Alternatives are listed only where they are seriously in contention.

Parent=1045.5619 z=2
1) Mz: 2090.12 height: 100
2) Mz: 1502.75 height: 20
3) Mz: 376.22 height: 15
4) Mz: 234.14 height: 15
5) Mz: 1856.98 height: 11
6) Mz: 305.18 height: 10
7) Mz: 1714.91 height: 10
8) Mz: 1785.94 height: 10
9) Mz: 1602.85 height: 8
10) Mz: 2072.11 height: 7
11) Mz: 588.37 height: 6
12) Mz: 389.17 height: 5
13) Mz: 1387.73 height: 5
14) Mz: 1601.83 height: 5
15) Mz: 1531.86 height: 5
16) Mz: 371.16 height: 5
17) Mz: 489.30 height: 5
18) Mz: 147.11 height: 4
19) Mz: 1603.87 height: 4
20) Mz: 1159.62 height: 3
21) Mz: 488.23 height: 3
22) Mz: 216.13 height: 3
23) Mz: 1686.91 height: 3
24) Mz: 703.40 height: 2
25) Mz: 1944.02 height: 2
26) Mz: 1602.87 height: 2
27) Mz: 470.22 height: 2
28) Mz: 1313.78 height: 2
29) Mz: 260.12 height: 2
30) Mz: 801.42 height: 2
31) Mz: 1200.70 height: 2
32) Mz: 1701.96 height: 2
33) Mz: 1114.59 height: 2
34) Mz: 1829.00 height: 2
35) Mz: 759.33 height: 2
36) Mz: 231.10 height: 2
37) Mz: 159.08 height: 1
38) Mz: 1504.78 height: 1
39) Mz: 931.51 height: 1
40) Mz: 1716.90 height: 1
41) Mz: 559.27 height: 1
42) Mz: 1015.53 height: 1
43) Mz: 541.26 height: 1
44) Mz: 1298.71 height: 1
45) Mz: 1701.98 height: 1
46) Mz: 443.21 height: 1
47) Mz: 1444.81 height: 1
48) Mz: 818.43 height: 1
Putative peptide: SATEVASMILRIDDVIAASK, 99%
Elemental formula: C89H156N24O31S; Calculated mass: 2089.1089 Da; Mass error: +0.2 ppm; Bond coverage: 17 of 19; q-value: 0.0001; Protein: Archaeal thermosome (ths5, A0A060HJE7); Observed mass: 2089.109 Da; Order not shown by the fragments: S1-A2, L10-R11
What each peak is: parent at 2090.12; b14 at 1502.75; y4 at 376.22; y2 at 234.14; b18 at 1856.98; y3 at 305.18; b16 at 1714.91; b17 at 1785.94; y6 at 588.37; b4 at 389.17; b13 at 1387.73; b15 at 1601.83; y14 at 1531.86; b4-H2O at 371.16; y5 at 489.30; y1 at 147.11; b11 at 1159.62; b5 at 488.23; y2-H2O at 216.13; a16 at 1686.91; y7 at 703.40; b19 at 1944.02; b5-H2O at 470.22; y12 at 1313.78; b3 at 260.12; b15^2+ at 801.42; y11 at 1200.70; y16 at 1701.96; b8-H2O at 759.33; int. TE at 231.10; b2 at 159.08; y9 at 931.51; b6 at 559.27; b6-H2O at 541.26; int. IDDV at 443.21; y13 at 1444.81; y8 at 818.43

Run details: The biological source of the sample is Nitrososphaera viennensis EN76. Sample details: strain: EN76; material: cells; treatment: copper limitation (TETA chelator); time: 13 days; extract: TRIzol protein extract. Peptides were generated by digestion with trypsin. The mass spectrometer was Q Exactive Plus. Fragments with a clear isotope pattern were recalculated as singly charged ions.